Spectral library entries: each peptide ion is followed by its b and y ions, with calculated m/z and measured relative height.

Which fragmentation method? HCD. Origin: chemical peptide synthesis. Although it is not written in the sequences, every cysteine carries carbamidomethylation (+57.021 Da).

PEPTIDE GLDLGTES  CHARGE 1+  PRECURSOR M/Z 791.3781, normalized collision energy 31
171.113,19 "b2"
235.092,5 "y2"
286.140,100 "b3"
336.140,4 "y3"
393.162,4 "y4"
399.224,4 "b4"
456.245,5 "b5"
506.246,5 "y5"
557.293,8 "b6"
686.336,3 "b7"

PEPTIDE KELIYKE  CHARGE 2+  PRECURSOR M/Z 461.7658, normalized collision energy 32
148.060,67 "y1"
258.145,44 "b2"
276.155,100 "y2"
371.229,33 "b3"
439.219,83 "y3"
484.313,33 "b4"
552.303,22 "y4"
647.376,44 "b5"
665.387,50 "y5"
775.471,17 "b6"
794.429,39 "y6"

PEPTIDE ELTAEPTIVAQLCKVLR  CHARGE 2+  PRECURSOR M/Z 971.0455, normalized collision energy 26
415.219,7 "b4"
544.261,29 "b5"
699.419,100 "y12++"
763.940,14 "y13++"
788.481,7 "y6"
799.458,21 "y14++"
849.982,21 "y15++"
916.540,7 "y7"
987.577,29 "y8"
1086.645,29 "y9"
1199.729,7 "y10"
1397.830,100 "y12"

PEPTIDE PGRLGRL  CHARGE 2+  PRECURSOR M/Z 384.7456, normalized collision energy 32
132.102,25 "y1"
311.183,75 "b3"
319.198,100 "b6++"
345.224,75 "y3"
458.309,100 "y4"
481.288,25 "b5"

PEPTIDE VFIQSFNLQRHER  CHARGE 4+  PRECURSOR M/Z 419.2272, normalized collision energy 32
175.119,57 "y1"
247.144,24 "b2"
299.164,5 "y4++"
304.162,5 "y2"
360.228,5 "b3"
363.194,9 "y5++"
419.736,37 "y6++"
441.220,19 "y3"
476.757,60 "y7++"
550.291,36 "y8++"
593.807,75 "y9++"
657.837,100 "y10++"
714.379,15 "y11++"

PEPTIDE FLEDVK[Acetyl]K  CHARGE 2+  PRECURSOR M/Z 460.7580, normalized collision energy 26
147.113,3 "y1"
261.160,23 "b2"
317.218,10 "y2"
387.224,4 "y6++"
390.202,2 "b3"
416.287,9 "y3"
531.314,16 "y4"
660.356,100 "y5"
773.440,25 "y6"

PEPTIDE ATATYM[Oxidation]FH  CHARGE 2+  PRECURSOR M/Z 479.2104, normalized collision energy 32
156.077,100 "y1"
173.092,77 "b2"
303.145,74 "y2"
307.126,5 "y4++"
357.649,10 "y5++"
450.181,43 "y3"
613.244,65 "y4"
714.292,62 "y5"
785.329,56 "y6"
886.376,7 "y7"

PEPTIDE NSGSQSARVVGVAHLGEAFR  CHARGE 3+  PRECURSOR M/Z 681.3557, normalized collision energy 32
175.119,20 "y1"
202.082,23 "b2"
393.224,11 "y3"
415.219,33 "y7++"
444.220,17 "b9++"
450.738,14 "y8++"
474.194,7 "b5"
522.267,16 "y4"
571.799,11 "b12++"
579.289,100 "y5"
675.847,27 "b14++"
692.373,74 "y6"
732.389,10 "b15++"
784.936,23 "y15++"
829.432,25 "y7"
848.966,12 "y16++"
887.433,34 "b9"
892.482,31 "y17++"
900.469,14 "y8"
920.992,58 "y18++"
934.474,10 "b19++"
964.508,16 "y19++"
1043.523,12 "b11"
1056.558,14 "y10"
1142.591,13 "b12"
1213.628,40 "b13"